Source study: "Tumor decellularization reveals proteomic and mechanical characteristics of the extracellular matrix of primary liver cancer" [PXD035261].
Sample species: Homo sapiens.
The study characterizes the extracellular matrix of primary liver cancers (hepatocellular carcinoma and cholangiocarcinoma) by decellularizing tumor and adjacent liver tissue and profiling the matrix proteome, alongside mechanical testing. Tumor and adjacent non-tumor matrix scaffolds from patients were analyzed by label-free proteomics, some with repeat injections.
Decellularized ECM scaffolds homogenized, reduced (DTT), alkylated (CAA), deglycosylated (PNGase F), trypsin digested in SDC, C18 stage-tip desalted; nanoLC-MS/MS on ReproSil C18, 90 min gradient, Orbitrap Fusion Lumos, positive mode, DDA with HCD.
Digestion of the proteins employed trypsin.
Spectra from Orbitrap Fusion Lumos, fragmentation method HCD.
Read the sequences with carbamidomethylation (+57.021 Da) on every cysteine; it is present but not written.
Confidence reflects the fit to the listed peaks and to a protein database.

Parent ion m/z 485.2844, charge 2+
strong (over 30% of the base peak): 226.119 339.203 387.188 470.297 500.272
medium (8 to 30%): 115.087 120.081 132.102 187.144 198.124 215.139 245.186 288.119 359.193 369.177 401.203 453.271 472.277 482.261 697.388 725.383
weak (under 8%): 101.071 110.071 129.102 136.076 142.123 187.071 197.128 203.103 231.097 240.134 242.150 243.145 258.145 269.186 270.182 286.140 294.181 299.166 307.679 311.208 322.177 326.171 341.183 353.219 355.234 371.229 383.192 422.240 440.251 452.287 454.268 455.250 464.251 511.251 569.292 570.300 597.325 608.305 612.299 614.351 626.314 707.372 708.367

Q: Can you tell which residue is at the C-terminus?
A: Leucine or isoleucine (L/I)

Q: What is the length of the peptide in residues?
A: A total of 9 residues.

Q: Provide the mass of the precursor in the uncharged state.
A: 968.554 Da, from (m/z − 1.00728) × 2.

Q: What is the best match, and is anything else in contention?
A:
1) ITEGVPQLL (99%)

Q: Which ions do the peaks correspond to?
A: 101.071 is Q immonium, 132.102 is y1, 187.071 is internal EG, 187.144 is a2, 197.128 is b2-18, 198.124 is internal PQ-28, 203.103 is internal TE-28, 215.139 is b2, 226.119 is internal PQ, 231.097 is internal TE, 242.150 is internal QL, 245.186 is y2, 286.140 is internal EGV, 288.119 is internal TEG, 326.171 is b3-18, 339.203 is internal PQL, 355.234 is y3-18, 383.192 is b4-18, 387.188 is internal TEGV, 401.203 is b4, 452.287 is y4-18, 453.271 is y4-17, 470.297 is y4, 472.277 is a5, 482.261 is b5-18, 500.272 is b5, 597.325 is b6, 697.388 is a7, 707.372 is b7-18, 725.383 is b7

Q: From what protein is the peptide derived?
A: Collagen alpha-3(VI) chain (COL6A3, P12111), residues 1128 to 1136.

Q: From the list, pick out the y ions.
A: y1, y2 and y4.